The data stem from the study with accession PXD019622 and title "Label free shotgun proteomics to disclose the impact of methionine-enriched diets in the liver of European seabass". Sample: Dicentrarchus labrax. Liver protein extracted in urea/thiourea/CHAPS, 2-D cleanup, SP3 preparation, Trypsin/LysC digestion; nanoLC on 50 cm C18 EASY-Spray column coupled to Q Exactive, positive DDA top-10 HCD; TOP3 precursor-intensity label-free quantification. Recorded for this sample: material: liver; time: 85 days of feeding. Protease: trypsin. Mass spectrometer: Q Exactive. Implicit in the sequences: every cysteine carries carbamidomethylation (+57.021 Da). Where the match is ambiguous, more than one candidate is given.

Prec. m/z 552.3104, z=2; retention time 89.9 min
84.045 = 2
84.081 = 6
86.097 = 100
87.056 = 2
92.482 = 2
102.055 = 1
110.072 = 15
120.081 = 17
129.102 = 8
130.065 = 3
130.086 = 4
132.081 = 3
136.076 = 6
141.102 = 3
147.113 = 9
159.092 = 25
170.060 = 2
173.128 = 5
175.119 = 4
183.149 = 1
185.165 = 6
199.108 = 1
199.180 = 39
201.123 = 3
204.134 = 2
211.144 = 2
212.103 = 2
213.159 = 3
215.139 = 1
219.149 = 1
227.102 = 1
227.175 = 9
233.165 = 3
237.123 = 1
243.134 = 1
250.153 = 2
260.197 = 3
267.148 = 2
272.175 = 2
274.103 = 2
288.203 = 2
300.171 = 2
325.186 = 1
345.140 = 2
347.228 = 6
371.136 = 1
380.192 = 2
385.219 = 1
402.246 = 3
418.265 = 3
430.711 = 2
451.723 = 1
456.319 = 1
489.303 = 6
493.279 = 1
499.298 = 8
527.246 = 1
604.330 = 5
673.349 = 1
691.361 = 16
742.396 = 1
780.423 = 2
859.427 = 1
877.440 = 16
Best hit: LLWSDAASLK
Match confidence: 80%
Other possibilities: LLWSDAASIK - 20%
Leucine and isoleucine cannot be told apart here.
Peaks accounted for for the first candidate: 84.081 imm(K-NH3), 86.097 imm(L/I), 129.102 y1-H2O, 130.086 y1-NH3, 147.113 y1, 159.092 imm(W), 173.128 SL-CO internal, 199.180 a2, 201.123 SL internal, 227.175 b2, 260.197 y2, 272.175 LW-CO internal, 274.103 SDA internal, 300.171 LW internal, 345.140 SDAA internal, 347.228 y3, 418.265 y4, 430.711 y8-NH3++, 489.303 y5, 604.330 y6, 673.349 y7-H2O, 691.361 y7, 859.427 y8-H2O, 877.440 y8